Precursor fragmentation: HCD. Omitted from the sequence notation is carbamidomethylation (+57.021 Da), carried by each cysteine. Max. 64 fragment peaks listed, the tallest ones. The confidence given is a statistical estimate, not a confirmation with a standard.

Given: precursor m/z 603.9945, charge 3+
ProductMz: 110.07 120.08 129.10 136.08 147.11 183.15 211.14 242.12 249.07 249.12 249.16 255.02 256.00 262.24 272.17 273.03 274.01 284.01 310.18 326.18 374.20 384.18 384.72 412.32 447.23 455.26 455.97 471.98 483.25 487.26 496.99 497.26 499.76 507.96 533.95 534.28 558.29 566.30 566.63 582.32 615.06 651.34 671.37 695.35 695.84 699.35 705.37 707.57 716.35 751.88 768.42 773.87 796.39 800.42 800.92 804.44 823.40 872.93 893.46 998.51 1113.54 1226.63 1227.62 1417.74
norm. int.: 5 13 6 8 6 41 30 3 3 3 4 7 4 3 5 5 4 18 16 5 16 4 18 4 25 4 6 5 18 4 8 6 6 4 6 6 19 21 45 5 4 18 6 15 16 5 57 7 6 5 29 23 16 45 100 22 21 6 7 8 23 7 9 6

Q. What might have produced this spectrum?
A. LPPLYLDGHVFASQPR
Assignment confidence: 99%

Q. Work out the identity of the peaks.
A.
mz,ion
110.07,Imm-H
120.08,Imm-F
136.08,Imm-Y
183.15,a2
211.14,b2
272.17,y2
374.20,int. PLY
487.26,y4
499.76,y9^2
533.95,y14^3
534.28,y14^3 M+1
558.29,y5
566.30,y15^3
695.35,y12^2
705.37,y6
751.88,y13^2
800.42,y14^2
804.44,y7
998.51,y9
1113.54,y10
1226.63,y11